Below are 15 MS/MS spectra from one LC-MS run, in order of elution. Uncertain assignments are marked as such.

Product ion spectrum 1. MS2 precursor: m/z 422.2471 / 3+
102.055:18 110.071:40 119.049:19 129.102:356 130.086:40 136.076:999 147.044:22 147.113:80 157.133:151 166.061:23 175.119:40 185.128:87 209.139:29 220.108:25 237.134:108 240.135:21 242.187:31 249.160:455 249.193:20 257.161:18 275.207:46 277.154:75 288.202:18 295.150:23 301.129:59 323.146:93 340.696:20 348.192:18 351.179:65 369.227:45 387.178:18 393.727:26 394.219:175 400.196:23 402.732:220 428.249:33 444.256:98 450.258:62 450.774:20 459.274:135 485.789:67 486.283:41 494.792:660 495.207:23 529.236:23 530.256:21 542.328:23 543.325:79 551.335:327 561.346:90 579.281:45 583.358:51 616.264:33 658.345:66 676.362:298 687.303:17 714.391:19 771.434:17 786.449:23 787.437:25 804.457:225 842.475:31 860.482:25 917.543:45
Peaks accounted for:
147.11 → y1
275.21 → y2
676.36 → y6
804.46 → y7
402.73 → y7(2+)
917.54 → y8
459.27 → y8(2+)
494.79 → y9(2+)
551.34 → y10(2+)
277.15 → b2
348.19 → b3
129.10 → y1-H2O
130.09 → y1-NH3
543.33 → y5-H2O
786.45 → y7-H2O
787.44 → y7-NH3
393.73 → y7-H2O(2+)
394.22 → y7-NH3(2+)
485.79 → y9-H2O(2+)
486.28 → y9-NH3(2+)
542.33 → y10-H2O(2+)
249.16 → a2
157.13 → internal LA-CO
185.13 → internal LA
242.19 → internal LK
257.16 → internal QK
428.25 → internal ALKD
136.08 → imm. Y
First choice: YLALKDGTQKK (99%)
PTMs: none
Molecular formula: C57H97N15O17
Calculated mass: 1263.7187 Da
Order not shown by the fragments: D6-Q9

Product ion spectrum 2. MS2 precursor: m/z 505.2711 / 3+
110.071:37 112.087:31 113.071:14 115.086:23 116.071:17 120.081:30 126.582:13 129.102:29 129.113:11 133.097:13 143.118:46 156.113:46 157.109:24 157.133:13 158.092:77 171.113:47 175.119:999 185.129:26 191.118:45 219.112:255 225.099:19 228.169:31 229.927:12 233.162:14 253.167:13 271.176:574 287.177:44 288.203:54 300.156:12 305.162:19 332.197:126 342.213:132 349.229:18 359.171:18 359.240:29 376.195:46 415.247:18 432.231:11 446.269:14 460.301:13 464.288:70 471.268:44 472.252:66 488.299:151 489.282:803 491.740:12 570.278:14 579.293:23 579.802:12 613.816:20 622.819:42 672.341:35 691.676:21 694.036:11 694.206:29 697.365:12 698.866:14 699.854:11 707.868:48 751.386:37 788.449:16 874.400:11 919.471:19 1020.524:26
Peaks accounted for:
432.23 → y4
788.45 → y7
919.47 → y8
1020.52 → y9
579.29 → y10(2+)
622.82 → y11(2+)
672.34 → y12(2+)
707.87 → y13(2+)
171.11 → b2
129.10 → y1-H2O
613.82 → y11-H2O(2+)
698.87 → y13-H2O(2+)
143.12 → a2
110.07 → imm. H
112.09 → imm. R-NH3
129.11 → imm. R
First choice: VAVSHTMSLRPGMK (90%)
PTMs: none
Molecular formula: C64H112N20O18S2
Calculated mass: 1512.7905 Da
Order not shown by the fragments: S8-R10, P11-K14

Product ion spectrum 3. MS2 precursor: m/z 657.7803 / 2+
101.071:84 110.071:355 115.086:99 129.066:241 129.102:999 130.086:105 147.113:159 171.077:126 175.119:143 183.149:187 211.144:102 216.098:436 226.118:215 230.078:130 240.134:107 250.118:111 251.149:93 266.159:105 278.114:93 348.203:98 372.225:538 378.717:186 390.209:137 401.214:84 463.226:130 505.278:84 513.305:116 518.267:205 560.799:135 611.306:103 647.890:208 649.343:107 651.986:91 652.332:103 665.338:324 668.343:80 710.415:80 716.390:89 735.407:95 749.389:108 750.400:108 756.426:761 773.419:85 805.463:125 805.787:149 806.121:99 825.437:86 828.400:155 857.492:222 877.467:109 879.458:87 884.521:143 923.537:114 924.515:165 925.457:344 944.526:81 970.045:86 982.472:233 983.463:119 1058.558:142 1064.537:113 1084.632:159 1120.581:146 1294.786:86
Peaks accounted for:
175.12 → y1
390.21 → y3
518.27 → y4
665.34 → y5
828.40 → y6
925.46 → y7
463.23 → y7(2+)
982.47 → y8
230.08 → b3
101.07 → imm. Q
First choice: GGDCGPYFQSQR (99%)
PTMs: none
Molecular formula: C55H79N17O19S
Calculated mass: 1313.5459 Da
Order not shown by the fragments: G1-D3, S10-Q11
Apparently also in the isolation window: TNPLHKWKDSQPLTVKPSSLPQK (4+, m/z 658.12): y1 147.11, b2 216.10, y3 372.23, y7 756.43, b7 877.47, y8 884.52, y10 1084.63

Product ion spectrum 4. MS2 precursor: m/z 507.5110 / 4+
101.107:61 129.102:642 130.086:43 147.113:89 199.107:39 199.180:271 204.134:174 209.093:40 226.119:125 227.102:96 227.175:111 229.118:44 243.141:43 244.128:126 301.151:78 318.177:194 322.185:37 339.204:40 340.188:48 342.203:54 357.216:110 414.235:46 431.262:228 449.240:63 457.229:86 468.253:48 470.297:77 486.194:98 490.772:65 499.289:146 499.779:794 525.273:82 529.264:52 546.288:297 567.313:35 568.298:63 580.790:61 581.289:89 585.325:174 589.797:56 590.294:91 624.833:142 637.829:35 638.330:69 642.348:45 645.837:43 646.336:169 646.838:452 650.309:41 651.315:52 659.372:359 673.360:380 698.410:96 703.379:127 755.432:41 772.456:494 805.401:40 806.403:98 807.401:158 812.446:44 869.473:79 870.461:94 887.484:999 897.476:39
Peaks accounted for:
322.19 → y2
226.12 → y3(2+)
624.83 → y10(2+)
673.36 → y11(2+)
449.24 → y11(3+)
486.19 → b5
101.11 → imm. K
First choice: DAQGNPVPPLSDKEKEFR (90%)
PTMs: none
Molecular formula: C88H139N25O30
Calculated mass: 2026.0120 Da
Order not shown by the fragments: D1-N5, P6-V7, P9-K15, F17-R18
Apparently also in the isolation window: KDLLDINGK (2+, m/z 508.29): y1 147.11, y2 204.13, b2 244.13, y3 318.18, b3 357.22, y4 431.26, b4 470.30, y5 546.29, b5 585.33, y6 659.37, b6 698.41, y7 772.46, b7 812.45, b8 869.47, y8 887.48

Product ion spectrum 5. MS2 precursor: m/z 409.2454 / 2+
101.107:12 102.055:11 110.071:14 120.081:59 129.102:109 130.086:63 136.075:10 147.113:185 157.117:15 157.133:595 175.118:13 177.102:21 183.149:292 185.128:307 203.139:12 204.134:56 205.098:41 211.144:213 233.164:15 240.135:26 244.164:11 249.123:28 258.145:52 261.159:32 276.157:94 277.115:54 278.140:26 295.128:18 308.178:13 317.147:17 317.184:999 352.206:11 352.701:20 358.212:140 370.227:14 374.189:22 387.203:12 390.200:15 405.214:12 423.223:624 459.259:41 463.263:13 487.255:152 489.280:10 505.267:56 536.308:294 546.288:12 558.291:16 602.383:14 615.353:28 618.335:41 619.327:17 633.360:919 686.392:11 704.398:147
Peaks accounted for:
147.11 → y1
276.16 → y2
423.22 → y3
536.31 → y4
633.36 → y5
317.18 → y5(2+)
704.40 → y6
352.70 → y6(2+)
185.13 → b2
129.10 → y1-H2O
130.09 → y1-NH3
258.15 → y2-H2O
405.21 → y3-H2O
615.35 → y5-H2O
308.18 → y5-H2O(2+)
686.39 → y6-H2O
157.13 → a2
183.15 → internal PI-CO
211.14 → internal PI
233.16 → internal IF-CO
261.16 → internal IF
358.21 → internal PIF
390.20 → internal IFE
487.26 → internal PIFE
101.11 → imm. K
102.06 → imm. E
120.08 → imm. F
First choice: LAPIFEK (99%)
PTMs: none
Molecular formula: C40H64N8O10
Calculated mass: 816.4745 Da
Order not shown by the fragments: none

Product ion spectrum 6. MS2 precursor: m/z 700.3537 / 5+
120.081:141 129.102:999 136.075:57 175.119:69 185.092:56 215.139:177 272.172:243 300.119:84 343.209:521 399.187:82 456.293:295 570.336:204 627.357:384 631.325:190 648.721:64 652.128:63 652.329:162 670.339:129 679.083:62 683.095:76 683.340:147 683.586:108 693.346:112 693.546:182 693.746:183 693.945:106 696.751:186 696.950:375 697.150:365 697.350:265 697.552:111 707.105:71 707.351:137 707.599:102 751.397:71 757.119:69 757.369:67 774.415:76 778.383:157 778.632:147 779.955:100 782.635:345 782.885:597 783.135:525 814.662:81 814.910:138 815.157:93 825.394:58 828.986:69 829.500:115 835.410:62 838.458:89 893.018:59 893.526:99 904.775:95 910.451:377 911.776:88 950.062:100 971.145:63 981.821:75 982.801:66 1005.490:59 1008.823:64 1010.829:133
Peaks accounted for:
175.12 → y1
272.17 → y2
343.21 → y3
456.29 → y4
570.34 → y5
627.36 → y6
910.45 → y22(3+)
981.82 → y24(3+)
1010.83 → y25(3+)
670.34 → b6
652.33 → b6-H2O
751.40 → b7-H2O
215.14 → a2
696.75 → prec-H2O(5+)
696.95 → prec-NH3(5+)
300.12 → internal PSD
399.19 → internal PSDV
120.08 → imm. F
136.08 → imm. Y
697.15 → prec-NH3(5+) iso1
697.35 → prec-NH3(5+) iso2
697.55 → prec-NH3(5+) iso3
First choice: EIKPSDVPEEERDYYLERKYPSFGNLAPR (90%)
PTMs: none
Molecular formula: C157H237N41O50
Calculated mass: 3496.7263 Da
Order not shown by the fragments: E1-P4, P8-F23

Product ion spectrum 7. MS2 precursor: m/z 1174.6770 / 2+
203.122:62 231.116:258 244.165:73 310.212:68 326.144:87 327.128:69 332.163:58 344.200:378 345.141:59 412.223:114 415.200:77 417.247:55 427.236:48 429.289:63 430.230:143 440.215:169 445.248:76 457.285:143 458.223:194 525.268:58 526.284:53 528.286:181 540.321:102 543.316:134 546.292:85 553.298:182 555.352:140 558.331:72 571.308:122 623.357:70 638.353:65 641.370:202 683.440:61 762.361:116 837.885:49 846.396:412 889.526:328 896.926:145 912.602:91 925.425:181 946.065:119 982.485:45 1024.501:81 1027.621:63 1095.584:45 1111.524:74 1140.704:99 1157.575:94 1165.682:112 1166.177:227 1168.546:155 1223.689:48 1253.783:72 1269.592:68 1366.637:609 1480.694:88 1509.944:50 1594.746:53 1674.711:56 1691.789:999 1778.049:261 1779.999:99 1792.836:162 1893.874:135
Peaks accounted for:
244.17 → y2
555.35 → y5
683.44 → y6
912.60 → y8
1027.62 → y9
1140.70 → y10
1253.78 → y11
1778.05 → y17
889.53 → y17(2+)
946.07 → y18(2+)
345.14 → b4
458.22 → b5
571.31 → b6
982.49 → b11
1095.58 → b12
327.13 → b4-H2O
440.22 → b5-H2O
553.30 → b6-H2O
430.23 → a5
543.32 → a6
1165.68 → prec-H2O(2+)
1166.18 → prec-NH3(2+)
525.27 → internal PGDAAL
First choice: EGTGILPGDAALIIDTKKPTLPK (99%)
PTMs: none
Molecular formula: C106H182N26O33
Calculated mass: 2347.3363 Da
Order not shown by the fragments: E1-G4, P7-A11, T16-K17, P19-L21, P22-K23
Apparently also in the isolation window: MVILTTPNNPTGSVYSEEELR (2+, m/z 1175.58): b2 231.12, b3 344.20, y3 417.25, b4 457.29, y4 546.29, b5 558.33, y6 762.36, y7 925.43, y8 1024.50, y9 1111.52, y10 1168.55, y11 1269.59, y13 1480.69, y14 1594.75, y15 1691.79, y16 1792.84, y17 1893.87

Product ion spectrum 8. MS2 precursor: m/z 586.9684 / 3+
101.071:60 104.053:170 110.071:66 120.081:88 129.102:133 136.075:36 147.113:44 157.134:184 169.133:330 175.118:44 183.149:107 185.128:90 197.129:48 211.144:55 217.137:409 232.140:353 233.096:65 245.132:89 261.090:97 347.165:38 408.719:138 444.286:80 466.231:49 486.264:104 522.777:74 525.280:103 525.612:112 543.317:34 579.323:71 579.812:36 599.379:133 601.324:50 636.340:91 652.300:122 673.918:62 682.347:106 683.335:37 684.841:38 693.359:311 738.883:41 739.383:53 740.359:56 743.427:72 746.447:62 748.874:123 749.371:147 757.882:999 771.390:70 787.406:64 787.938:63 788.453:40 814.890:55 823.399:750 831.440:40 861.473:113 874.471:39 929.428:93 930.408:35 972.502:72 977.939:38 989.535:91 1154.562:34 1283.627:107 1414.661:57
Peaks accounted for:
175.12 → y1
232.14 → y2
347.17 → y3
408.72 → y7(2+)
466.23 → y8(2+)
522.78 → y9(2+)
579.32 → y10(2+)
636.34 → y11(2+)
693.36 → y12(2+)
757.88 → y13(2+)
823.40 → y14(2+)
245.13 → b2
684.84 → y12-NH3(2+)
748.87 → y13-H2O(2+)
749.37 → y13-NH3(2+)
814.89 → y14-NH3(2+)
217.14 → a2
157.13 → internal LA-CO
185.13 → internal LA
233.10 → internal ME-CO
261.09 → internal ME
104.05 → imm. M
First choice: IMENNLLDRLAEDGR (99%)
PTMs: none
Molecular formula: C72H123N23O26S
Calculated mass: 1757.8730 Da
Order not shown by the fragments: R9-E12

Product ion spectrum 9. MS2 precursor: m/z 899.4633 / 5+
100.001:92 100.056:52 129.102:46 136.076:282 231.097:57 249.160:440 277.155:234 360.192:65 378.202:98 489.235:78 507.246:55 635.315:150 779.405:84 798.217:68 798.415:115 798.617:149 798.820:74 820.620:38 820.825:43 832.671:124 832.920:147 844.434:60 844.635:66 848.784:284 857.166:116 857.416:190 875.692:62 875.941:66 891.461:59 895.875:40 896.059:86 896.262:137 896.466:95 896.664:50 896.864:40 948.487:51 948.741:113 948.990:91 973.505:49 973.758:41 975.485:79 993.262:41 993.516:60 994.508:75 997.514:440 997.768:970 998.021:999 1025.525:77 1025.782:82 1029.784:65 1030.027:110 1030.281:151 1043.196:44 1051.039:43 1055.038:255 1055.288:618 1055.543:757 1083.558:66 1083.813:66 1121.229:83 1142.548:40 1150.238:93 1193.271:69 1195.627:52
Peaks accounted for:
635.32 → y6
848.78 → y23(3+)
1043.20 → y28(3+)
1121.23 → y30(3+)
1150.24 → y31(3+)
277.16 → b2
378.20 → b3
507.25 → b4
975.49 → b17(2+)
129.10 → y1-H2O
360.19 → b3-H2O
489.24 → b4-H2O
249.16 → a2
896.06 → prec-NH3(5+)
136.08 → imm. Y
896.26 → prec-NH3(5+) iso1
896.47 → prec-NH3(5+) iso2
896.66 → prec-NH3(5+) iso3
First choice: YLTEPVTLKSPHFTGYDLRPELTPTRVNVSSMLDGPGNYK (60%)

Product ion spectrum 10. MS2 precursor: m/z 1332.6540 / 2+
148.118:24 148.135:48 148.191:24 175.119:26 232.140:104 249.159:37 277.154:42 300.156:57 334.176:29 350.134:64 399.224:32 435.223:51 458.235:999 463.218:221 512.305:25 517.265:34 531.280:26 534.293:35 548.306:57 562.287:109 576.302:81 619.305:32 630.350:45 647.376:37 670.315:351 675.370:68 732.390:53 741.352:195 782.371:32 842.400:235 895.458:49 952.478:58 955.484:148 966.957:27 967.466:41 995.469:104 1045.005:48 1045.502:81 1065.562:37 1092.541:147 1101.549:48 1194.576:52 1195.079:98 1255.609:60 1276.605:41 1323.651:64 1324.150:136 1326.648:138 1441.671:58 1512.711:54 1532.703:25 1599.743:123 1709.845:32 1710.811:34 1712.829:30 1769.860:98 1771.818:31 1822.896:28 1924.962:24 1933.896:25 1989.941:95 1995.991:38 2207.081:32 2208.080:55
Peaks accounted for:
175.12 → y1
232.14 → y2
458.24 → y4
670.32 → y6
741.35 → y7
842.40 → y8
955.48 → y9
1092.54 → y10
1255.61 → y11
1326.65 → y12
1441.67 → y13
1512.71 → y14
1599.74 → y15
1712.83 → y16
1769.86 → y17
966.96 → y18(2+)
1989.94 → y19
995.47 → y19(2+)
1045.01 → y20(2+)
1101.55 → y21(2+)
1194.58 → y23(2+)
277.15 → b2
334.18 → b3
463.22 → b4
576.30 → b5
675.37 → b6
732.39 → b7
895.46 → b8
952.48 → b9
1065.56 → b10
1822.90 → b17
2207.08 → b21
249.16 → a2
435.22 → a4
548.31 → a5
647.38 → a6
1323.65 → prec-H2O(2+)
1324.15 → prec-NH3(2+)
300.16 → internal GEL
350.13 → internal YGE
399.22 → internal GELV
967.47 → y18(2+) iso1
1045.50 → y20(2+) iso1
1195.08 → y23(2+) iso1
2208.08 → b21 iso1
First choice: IYGELVGYGISADAYHLTAPDPEGR (99%)
PTMs: none
Molecular formula: C120H178N30O39
Calculated mass: 2663.2867 Da
Order not shown by the fragments: I1-Y2, P20-D21, P22-E23

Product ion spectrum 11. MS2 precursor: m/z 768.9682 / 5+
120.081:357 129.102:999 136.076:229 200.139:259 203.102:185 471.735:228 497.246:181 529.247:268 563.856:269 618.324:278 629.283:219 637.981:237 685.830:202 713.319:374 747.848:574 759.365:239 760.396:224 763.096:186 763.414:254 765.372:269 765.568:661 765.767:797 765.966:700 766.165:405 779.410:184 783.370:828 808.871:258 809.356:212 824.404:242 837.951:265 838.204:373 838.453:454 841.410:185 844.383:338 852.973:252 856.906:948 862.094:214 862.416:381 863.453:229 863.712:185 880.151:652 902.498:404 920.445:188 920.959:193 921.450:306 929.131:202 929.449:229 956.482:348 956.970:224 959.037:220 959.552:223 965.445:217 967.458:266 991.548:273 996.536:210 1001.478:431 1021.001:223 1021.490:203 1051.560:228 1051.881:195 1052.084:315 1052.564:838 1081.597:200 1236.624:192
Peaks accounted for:
920.45 → y8
747.85 → y14(2+)
783.37 → y15(2+)
856.91 → y16(2+)
920.96 → y17(2+)
956.48 → y18(2+)
637.98 → y18(3+)
1021.00 → y19(2+)
824.40 → y23(3+)
862.09 → y24(3+)
497.25 → b4
713.32 → b6
841.41 → b7
471.74 → b8(2+)
529.25 → b9(2+)
629.28 → b11(2+)
685.83 → b12(2+)
808.87 → b14(2+)
844.38 → b15(2+)
965.45 → b17(2+)
759.37 → b20(3+)
765.37 → prec-H2O(5+)
765.57 → prec-NH3(5+)
120.08 → imm. F
765.77 → prec-NH3(5+) iso1
765.97 → prec-NH3(5+) iso2
766.17 → prec-NH3(5+) iso3
First choice: QRPDSEKTDAELMDALEAKFAGGFGQQTDKEGNTR (90%)
PTMs: none
Molecular formula: C160H254N48O60S
Calculated mass: 3839.8021 Da
Order not shown by the fragments: Q1-D4, S5-E6, A10-E11, M13-D14, G22-Q27, T28-R35

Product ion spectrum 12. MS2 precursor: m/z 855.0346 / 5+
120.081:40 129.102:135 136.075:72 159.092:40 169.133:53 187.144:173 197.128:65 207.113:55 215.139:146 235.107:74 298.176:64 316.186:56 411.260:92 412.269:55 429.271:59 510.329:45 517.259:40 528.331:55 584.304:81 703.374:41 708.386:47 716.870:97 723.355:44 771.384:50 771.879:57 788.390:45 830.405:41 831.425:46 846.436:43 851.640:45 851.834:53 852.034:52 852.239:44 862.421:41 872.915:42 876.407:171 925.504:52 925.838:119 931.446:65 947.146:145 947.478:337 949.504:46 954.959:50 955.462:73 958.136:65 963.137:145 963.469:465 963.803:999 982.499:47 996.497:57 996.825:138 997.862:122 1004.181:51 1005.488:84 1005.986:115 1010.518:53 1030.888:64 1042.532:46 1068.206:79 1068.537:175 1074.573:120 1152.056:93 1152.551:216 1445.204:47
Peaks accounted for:
876.41 → y8
788.39 → y14(2+)
954.96 → y17(2+)
1005.49 → y18(2+)
947.15 → y25(3+)
235.11 → b2
949.50 → b8
716.87 → b13(2+)
207.11 → a2
851.64 → prec-NH3(5+)
1068.54 → prec(4+)
120.08 → imm. F
136.08 → imm. Y
159.09 → imm. W
851.83 → prec-NH3(5+) iso1
852.03 → prec-NH3(5+) iso2
852.24 → prec-NH3(5+) iso3
947.48 → y25(3+) iso1
955.46 → y17(2+) iso1
1005.99 → y18(2+) iso1
First choice: YALEKTKDPTDGLPVFKMNLTDAFASWNLKPDESTTAR (60%)

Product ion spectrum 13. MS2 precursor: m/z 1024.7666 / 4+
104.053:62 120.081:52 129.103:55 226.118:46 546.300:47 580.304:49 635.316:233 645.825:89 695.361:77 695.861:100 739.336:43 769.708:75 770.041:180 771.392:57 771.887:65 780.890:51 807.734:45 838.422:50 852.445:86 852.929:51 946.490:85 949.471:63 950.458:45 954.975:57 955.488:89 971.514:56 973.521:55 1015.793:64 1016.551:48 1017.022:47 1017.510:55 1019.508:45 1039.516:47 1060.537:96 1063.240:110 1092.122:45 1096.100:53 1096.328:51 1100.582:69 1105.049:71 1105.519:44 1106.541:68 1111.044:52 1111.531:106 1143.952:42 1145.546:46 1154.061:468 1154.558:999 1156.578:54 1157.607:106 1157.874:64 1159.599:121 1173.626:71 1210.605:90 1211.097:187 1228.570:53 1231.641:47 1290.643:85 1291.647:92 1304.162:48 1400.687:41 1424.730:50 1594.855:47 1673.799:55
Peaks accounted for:
635.32 → y5
954.98 → y18(2+)
1105.52 → y21(2+)
1154.06 → y22(2+)
769.71 → y22(3+)
1210.61 → y23(2+)
1017.51 → y29(3+)
949.47 → b10
1159.60 → b12
1290.64 → b13
1145.55 → y22-NH3(2+)
129.10 → a2
104.05 → imm. M
120.08 → imm. F
770.04 → y22(3+) iso1
1154.56 → y22(2+) iso1
1211.10 → y23(2+) iso1
1291.65 → b13 iso1
First choice: VGIGSSVGEYPLMVTSVLPGEDGSTVVAGNAVRFDPESFR (60%)

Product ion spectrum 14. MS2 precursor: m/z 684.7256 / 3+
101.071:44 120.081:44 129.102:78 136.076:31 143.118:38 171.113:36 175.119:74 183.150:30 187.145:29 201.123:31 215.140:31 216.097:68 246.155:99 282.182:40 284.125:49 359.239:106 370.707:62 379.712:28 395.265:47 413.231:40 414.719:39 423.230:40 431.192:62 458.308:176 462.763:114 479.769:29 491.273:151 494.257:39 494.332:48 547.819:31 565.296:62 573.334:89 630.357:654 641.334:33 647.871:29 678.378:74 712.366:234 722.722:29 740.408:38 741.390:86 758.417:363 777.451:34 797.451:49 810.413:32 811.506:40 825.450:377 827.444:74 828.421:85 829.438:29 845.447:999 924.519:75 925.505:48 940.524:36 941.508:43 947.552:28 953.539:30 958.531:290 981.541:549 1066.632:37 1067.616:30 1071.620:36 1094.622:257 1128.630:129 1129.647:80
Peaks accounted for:
175.12 → y1
246.16 → y2
359.24 → y3
458.31 → y4
573.33 → y5
630.36 → y6
758.42 → y7
379.71 → y7(2+)
845.45 → y8
423.23 → y8(2+)
958.53 → y9
479.77 → y9(2+)
1071.62 → y10
1128.63 → y11
431.19 → b4
641.33 → b6
712.37 → b7
825.45 → b8
924.52 → b9
981.54 → b10
1094.62 → b11
740.41 → y7-H2O
741.39 → y7-NH3
370.71 → y7-H2O(2+)
827.44 → y8-H2O
828.42 → y8-NH3
414.72 → y8-NH3(2+)
940.52 → y9-H2O
941.51 → y9-NH3
797.45 → a8
953.54 → a10
1066.63 → a11
143.12 → internal GL-CO
171.11 → internal GL
201.12 → internal LS
216.10 → internal SQ
282.18 → internal PLA
284.13 → internal PGE
395.27 → internal PLAI
494.26 → internal PGEPL
494.33 → internal PLAIV
565.30 → internal PGEPLA
101.07 → imm. Q
120.08 → imm. F
First choice: FPGEPLAIVGLLSQGDVIAR (98%)
PTMs: none
Molecular formula: C94H154N24O27
Calculated mass: 2051.1415 Da
Order not shown by the fragments: F1-E4, P5-L6

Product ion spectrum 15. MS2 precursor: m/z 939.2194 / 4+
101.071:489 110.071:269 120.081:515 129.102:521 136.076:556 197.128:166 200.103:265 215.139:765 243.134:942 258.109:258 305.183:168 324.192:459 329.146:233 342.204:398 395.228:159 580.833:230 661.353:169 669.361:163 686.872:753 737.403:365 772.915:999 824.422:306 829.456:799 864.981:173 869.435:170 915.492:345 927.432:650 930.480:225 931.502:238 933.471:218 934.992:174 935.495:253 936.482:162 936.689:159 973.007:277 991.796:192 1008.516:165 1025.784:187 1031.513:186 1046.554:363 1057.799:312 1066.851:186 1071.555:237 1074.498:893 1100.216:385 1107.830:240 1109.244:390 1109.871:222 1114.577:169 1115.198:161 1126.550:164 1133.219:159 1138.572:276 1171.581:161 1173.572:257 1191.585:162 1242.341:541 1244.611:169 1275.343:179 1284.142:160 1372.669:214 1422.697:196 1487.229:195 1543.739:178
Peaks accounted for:
305.18 → y3
661.35 → y6
824.42 → y7
927.43 → y8
1074.50 → y9
1173.57 → y10
1244.61 → y11
1372.67 → y24(2+)
243.13 → b2
342.20 → b3
669.36 → b6
129.10 → y1-H2O
324.19 → b3-H2O
395.23 → b4-H2O
931.50 → b16-NH3(2+)
215.14 → a2
258.11 → internal ADA
329.15 → internal ADAA
101.07 → imm. Q
120.08 → imm. F
136.08 → imm. Y
First choice: ELVAQQLEVAEYYLTKMKDADAAVFCYQEVASK (90%)
PTMs: none
Molecular formula: C168H261N39O54S2
Calculated mass: 3752.8318 Da
Order not shown by the fragments: E1-L2, A4-Q6, L7-V9, A10-A22, Q28-V30, A31-K33

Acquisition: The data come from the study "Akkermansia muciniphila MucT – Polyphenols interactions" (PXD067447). Origin (species): Akkermansia muciniphila ATCC BAA-835. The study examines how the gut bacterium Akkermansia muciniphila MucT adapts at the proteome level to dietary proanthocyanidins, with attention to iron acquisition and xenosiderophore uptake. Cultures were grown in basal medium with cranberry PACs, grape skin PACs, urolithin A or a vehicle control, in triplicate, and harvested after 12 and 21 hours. Sample details: strain: MucT (ATCC BAA-835); material: cells; medium: basal medium; treatment: vehicle control; time: 12 h. Proteins were subjected to digestion with trypsin. Peptides were fragmented with HCD and the spectra were recorded on Orbitrap Exploris 480.